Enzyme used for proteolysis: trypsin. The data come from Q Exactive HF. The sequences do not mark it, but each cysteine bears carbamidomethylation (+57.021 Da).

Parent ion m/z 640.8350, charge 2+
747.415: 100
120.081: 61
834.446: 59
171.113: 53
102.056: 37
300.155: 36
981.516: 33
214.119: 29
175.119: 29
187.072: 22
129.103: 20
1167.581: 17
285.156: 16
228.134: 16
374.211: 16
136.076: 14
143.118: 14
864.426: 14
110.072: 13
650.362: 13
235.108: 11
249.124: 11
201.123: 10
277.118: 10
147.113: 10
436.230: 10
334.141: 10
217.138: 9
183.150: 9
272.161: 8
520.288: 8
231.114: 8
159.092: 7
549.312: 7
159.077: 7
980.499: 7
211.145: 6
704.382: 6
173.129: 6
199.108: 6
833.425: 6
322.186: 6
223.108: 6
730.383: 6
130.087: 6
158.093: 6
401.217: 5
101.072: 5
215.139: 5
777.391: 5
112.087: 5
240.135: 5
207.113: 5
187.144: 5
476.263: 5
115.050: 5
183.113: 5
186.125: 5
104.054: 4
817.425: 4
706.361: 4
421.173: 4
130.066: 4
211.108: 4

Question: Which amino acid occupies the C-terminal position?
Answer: Arginine, i.e. R.

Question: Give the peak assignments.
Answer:
mz,ion
747.42,y6
120.08,immonium F
834.45,y7
171.11,b2
102.06,immonium E
300.16,b3
981.52,y8
175.12,y1
187.07,int(GE)
1167.58,y10
228.13,int(LN)
374.21,y6^2
143.12,a2
650.36,y5
235.11,int(FS)
249.12,int(EF-CO)
277.12,int(EF)
436.23,y3
334.14,int(GEF)
272.16,a3
549.31,y4
159.08,int(GE-CO)
199.11,int(PT)
322.19,y2
730.38,y6-NH3
158.09,y1-NH3
215.14,int(TL)
112.09,immonium R-NH3
207.11,int(FS-CO)
187.14,int(TL-CO)
817.43,y7-NH3
421.17,int(GEFS)

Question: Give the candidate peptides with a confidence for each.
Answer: LGEFSPTLNFR
Probability: 0.99

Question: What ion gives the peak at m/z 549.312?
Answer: Assignment for m/z 549.312: y4, i.e. the last 4 residues (LNFR), charge 1+.

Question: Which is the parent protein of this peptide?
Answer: Small ribosomal subunit protein uS19c (rps19, P07816), residues 71 to 81 (other genes whose proteins hold it: 1).

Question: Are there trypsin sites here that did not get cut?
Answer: The peptide contains none.

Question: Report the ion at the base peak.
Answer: The ion y6 gives the peak at m/z 747.415; it corresponds to the last 6 residues (PTLNFR), charge 1+.